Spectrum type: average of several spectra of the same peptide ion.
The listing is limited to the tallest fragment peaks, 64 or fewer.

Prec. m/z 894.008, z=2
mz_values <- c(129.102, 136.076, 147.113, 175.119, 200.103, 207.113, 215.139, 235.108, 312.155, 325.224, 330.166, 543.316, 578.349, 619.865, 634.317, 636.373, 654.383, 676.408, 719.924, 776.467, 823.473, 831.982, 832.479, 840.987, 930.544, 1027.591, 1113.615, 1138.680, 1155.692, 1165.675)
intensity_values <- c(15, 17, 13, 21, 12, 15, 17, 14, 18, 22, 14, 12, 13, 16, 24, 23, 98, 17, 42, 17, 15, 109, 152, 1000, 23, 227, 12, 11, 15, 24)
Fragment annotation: y_1+ (175.119); a_2+ (215.139); b_3-H2O+ (312.155); b_3+ (330.166); y_9+ (930.544); y_10+ (1027.591)
Likeliest peptide: EISLM(ox)K(me3)PGSLLINASR [high]
Modifications: oxidation on M5 and trimethylation on K6; Molecular formula: C78H139N21O24S; Backbone bonds with an ion: 4 of 15; Species: Escherichia coli

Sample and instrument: Sample organism: Escherichia coli. Dissociation method: HCD.